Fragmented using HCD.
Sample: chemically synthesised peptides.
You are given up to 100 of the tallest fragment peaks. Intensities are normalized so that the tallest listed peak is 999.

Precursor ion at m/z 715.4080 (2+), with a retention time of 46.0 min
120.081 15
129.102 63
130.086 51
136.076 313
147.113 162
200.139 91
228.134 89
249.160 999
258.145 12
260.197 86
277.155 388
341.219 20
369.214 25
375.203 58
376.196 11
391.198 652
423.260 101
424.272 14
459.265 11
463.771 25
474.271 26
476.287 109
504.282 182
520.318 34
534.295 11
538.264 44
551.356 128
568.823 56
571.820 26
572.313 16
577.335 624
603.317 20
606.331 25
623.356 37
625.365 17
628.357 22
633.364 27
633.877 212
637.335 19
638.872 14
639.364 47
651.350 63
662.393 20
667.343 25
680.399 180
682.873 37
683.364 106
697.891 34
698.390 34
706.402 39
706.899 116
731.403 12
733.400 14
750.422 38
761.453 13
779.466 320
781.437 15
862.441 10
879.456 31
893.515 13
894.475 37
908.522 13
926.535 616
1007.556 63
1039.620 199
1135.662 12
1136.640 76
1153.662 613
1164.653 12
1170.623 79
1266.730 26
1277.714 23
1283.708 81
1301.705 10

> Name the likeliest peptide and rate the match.
YINLFVEKYLK - 99%

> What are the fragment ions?
immonium F at 120.081; y1-H2O at 129.102; y1-NH3 at 130.086; immonium Y at 136.076; y1 at 147.113; int. IN-CO at 200.139; int. IN at 228.134; a2 at 249.160; int. EK at 258.145; y2 at 260.197; b2 at 277.155; int. INL at 341.219; int. NLF at 375.203; b3 at 391.198; y3 at 423.260; y7^2 at 463.771; int. NLFV at 474.271; a4 at 476.287; b4 at 504.282; y8^2 at 520.318; int. EKYL at 534.295; y4 at 551.356; y9-NH3^2 at 568.823; y9^2 at 577.335; a5 at 623.356; y10-NH3^2 at 625.365; y10^2 at 633.877; b5 at 651.350; y5-H2O at 662.393; y5 at 680.399; precursor-H2O^2 at 706.402; precursor-NH3^2 at 706.899; b6 at 750.422; y6-H2O at 761.453; y6 at 779.466; b7-NH3 at 862.441; b7 at 879.456; y7-H2O at 908.522; y7 at 926.535; b8 at 1007.556; y8 at 1039.620; y9-NH3 at 1136.640; y9 at 1153.662; b9 at 1170.623; b10 at 1283.708

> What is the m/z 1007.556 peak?
mz=1007.556; ion=b8; description=the first 8 residues (YINLFVEK), charge 1+

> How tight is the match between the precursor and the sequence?
Compared with the calculated m/z (715.4081), the error amounts to -0.2 ppm.

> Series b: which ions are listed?
b2, b3, b4, b5, b6, b7, b8, b9 and b10.

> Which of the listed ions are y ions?
y1, y2, y3, y4, y5, y6, y7, y8, y9 and y10.